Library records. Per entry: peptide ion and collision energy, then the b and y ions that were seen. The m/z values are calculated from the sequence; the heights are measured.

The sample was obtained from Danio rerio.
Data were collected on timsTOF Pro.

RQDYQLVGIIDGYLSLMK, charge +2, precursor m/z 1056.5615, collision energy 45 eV
#1 278.153 / 34 y2
#2 285.167 / 36 b2
#3 400.194 / 25 b3
#4 478.269 / 100 y4
#5 591.353 / 9 y5
#6 691.316 / 27 b5
#7 804.400 / 10 b6
#8 811.438 / 39 y7
#9 903.468 / 19 b7
#10 926.465 / 9 y8
#11 960.490 / 24 b8
#12 1039.549 / 17 y9
#13 1073.574 / 29 b9
#14 1186.658 / 10 b10
#15 1301.685 / 19 b11

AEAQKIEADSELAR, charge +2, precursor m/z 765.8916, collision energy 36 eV
#1 400.183 / 47 b4
#2 488.283 / 62 y4
#3 528.278 / 77 b5
#4 575.315 / 41 y5
#5 641.362 / 28 b6
#6 690.342 / 29 y6
#7 761.379 / 12 y7
#8 770.404 / 77 b7
#9 890.421 / 100 y8
#10 1003.505 / 32 y9

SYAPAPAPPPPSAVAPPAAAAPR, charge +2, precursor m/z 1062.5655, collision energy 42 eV
#1 251.103 / 27 b2
#2 272.172 / 11 y2
#3 322.140 / 24 b3
#4 414.246 / 26 y4
#5 419.193 / 49 b4
#6 485.283 / 40 y5
#7 490.230 / 87 b5
#8 587.282 / 10 b6
#9 653.373 / 27 y7
#10 658.320 / 74 b7
#11 750.426 / 100 y8
#12 755.372 / 19 b8
#13 821.463 / 53 y9
#14 852.425 / 22 b9
#15 920.531 / 10 y10
#16 949.478 / 57 b10
#17 1175.653 / 9 y13
#18 1204.600 / 20 b13
#19 1369.759 / 9 y15
#20 1374.705 / 19 b15

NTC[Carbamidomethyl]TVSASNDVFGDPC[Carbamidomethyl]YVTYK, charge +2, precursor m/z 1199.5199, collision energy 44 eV
#1 310.176 / 20 y2
#2 376.129 / 33 b3
#3 411.224 / 99 y3
#4 477.176 / 51 b4
#5 510.292 / 58 y4
#6 576.245 / 48 b5
#7 663.277 / 31 b6
#8 673.356 / 15 y5
#9 734.314 / 36 b7
#10 821.346 / 7 b8
#11 833.386 / 30 y6
#12 930.439 / 100 y7
#13 935.389 / 10 b9
#14 1045.466 / 19 y8
#15 1050.416 / 8 b10
#16 1102.487 / 26 y9
#17 1149.484 / 21 b11
#18 1249.556 / 34 y10
#19 1348.624 / 17 y11
#20 1463.651 / 8 y12
#21 1468.601 / 7 b14

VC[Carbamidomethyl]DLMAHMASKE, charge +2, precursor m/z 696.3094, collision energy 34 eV
#1 260.106 / 55 b2
#2 276.155 / 45 y2
#3 363.187 / 71 y3
#4 375.133 / 100 b3
#5 434.225 / 9 y4
#6 488.217 / 33 b4
#7 565.265 / 50 y5
#8 619.258 / 34 b5
#9 690.295 / 11 b6
#10 702.324 / 9 y6
#11 773.361 / 9 y7
#12 827.354 / 43 b7
#13 904.402 / 11 y8
#14 958.394 / 10 b8
#15 1017.486 / 30 y9
#16 1029.431 / 40 b9
#17 1116.464 / 9 b10
#18 1132.513 / 27 y10
#19 1292.543 / 26 y11

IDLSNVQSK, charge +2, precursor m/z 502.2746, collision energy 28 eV
#1 229.118 / 27 b2
#2 234.145 / 25 y2
#3 342.202 / 44 b3
#4 362.203 / 48 y3
#5 429.234 / 17 b4
#6 461.272 / 35 y4
#7 543.277 / 19 b5
#8 575.315 / 78 y5
#9 662.347 / 100 y6
#10 770.404 / 17 b7
#11 775.431 / 44 y7
#12 890.458 / 48 y8

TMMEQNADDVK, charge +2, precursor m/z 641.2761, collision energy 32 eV
#1 233.095 / 19 b2
#2 246.181 / 43 y2
#3 361.208 / 100 y3
#4 364.136 / 18 b3
#5 476.235 / 70 y4
#6 493.179 / 39 b4
#7 547.272 / 58 y5
#8 621.237 / 19 b5
#9 661.315 / 89 y6
#10 789.374 / 96 y7
#11 806.317 / 16 b7
#12 918.416 / 94 y8
#13 1036.371 / 8 b9
#14 1049.457 / 8 y9

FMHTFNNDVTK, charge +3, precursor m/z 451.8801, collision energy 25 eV
#1 248.160 / 11 y2
#2 347.229 / 100 y3
#3 416.175 / 70 b3
#4 462.256 / 43 y4
#5 504.206 / 23 b8 2+
#6 517.223 / 67 b4
#7 538.262 / 47 y9 2+
#8 576.299 / 53 y5
#9 603.782 / 16 y10 2+
#10 664.291 / 65 b5
#11 690.342 / 25 y6
#12 778.334 / 43 b6
#13 837.410 / 66 y7
#14 938.458 / 22 y8
#15 1007.404 / 10 b8

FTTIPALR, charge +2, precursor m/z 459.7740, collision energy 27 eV
#1 249.123 / 2 b2
#2 288.203 / 10 y2
#3 350.171 / 19 b3
#4 359.240 / 18 y3
#5 456.293 / 100 y4
#6 569.377 / 21 y5
#7 670.425 / 15 y6
#8 771.472 / 5 y7

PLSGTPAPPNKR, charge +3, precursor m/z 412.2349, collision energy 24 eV
#1 298.176 / 23 b3
#2 303.214 / 33 y2
#3 306.185 / 36 y5 2+
#4 341.703 / 32 y6 2+
#5 355.198 / 31 b4
#6 390.230 / 56 y7 2+
#7 417.257 / 15 y3
#8 440.754 / 16 y8 2+
#9 456.245 / 68 b5
#10 469.264 / 6 y9 2+
#11 512.780 / 31 y10 2+
#12 514.310 / 90 y4
#13 569.322 / 24 y11 2+
#14 611.362 / 100 y5
#15 624.335 / 6 b7
#16 682.399 / 23 y6
#17 779.452 / 29 y7
#18 880.500 / 6 y8
#19 937.521 / 7 y9
#20 1024.553 / 7 y10